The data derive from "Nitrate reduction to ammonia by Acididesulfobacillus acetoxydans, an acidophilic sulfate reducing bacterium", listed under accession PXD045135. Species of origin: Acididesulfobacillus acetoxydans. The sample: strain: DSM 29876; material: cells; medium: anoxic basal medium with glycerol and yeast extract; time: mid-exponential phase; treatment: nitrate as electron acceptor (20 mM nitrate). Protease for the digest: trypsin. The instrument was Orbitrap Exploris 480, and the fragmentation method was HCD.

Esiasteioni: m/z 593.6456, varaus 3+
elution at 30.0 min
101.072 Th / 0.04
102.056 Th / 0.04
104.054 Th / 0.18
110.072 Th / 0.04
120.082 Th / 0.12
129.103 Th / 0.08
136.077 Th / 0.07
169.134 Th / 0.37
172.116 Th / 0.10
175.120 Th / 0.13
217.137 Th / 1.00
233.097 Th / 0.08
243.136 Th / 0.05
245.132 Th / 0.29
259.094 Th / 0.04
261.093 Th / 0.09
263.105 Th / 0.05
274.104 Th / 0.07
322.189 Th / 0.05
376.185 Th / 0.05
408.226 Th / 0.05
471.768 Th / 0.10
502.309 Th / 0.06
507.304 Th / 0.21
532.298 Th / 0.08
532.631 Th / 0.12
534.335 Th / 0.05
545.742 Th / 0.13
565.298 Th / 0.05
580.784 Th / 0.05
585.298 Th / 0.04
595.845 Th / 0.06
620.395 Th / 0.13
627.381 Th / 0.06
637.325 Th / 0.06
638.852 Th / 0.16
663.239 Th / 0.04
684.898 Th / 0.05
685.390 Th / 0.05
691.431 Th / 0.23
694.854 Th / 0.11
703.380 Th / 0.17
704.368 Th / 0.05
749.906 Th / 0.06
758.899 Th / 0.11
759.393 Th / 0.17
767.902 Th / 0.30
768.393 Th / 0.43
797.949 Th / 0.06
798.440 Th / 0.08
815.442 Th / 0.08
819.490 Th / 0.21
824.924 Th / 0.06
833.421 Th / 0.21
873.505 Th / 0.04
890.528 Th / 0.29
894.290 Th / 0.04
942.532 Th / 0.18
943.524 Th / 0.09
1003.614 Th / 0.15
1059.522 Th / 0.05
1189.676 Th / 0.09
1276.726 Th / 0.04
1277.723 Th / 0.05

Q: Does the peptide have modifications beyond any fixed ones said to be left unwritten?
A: No modification to report.

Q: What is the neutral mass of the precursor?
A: The neutral mass is 1777.915 Da, from (m/z − 1.00728) × 3.

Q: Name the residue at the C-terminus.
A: Arginine, R.

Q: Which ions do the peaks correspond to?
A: 175.12 (y1 +R) | 322.19 (y2 +F) | 507.30 (y4 +GK) | 620.40 (y5 +I) | 691.43 (y6 +A) | 819.49 (y7 +Q) | 890.53 (y8 +A) | 1003.61 (y9 +L) | 502.31 (y9^2+) | 1189.68 (y11 +GE) | 638.85 (y12^2+ +S) | 703.38 (y13^2+ +E) | 767.90 (y14^2+ +E) | 833.42 (y15^2+ +M) | 245.13 (b2 +IM) | 873.51 (y8-17) | 758.90 (y14-18^2+) | 759.39 (y14-17^2+) | 217.14 (a2) | 233.10 (internal ME-28) | 243.14 (internal EL) | 259.09 (internal EE) | 261.09 (internal ME) | 274.10 (internal ESG) | 101.07 (imm(Q)) | 102.06 (imm(E)) | 104.05 (imm(M)) | 120.08 (imm(F))

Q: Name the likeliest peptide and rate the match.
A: IMEESGELAQAIGKFR - near certain

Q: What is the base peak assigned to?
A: m/z 217.137 is due to a2, that is, the first 2 residues (IM), charge 1+, minus CO.

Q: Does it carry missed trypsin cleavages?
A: 1 skipped, after K14.

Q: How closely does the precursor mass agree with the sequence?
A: Error +6.6 ppm vs. calculated m/z 593.6417.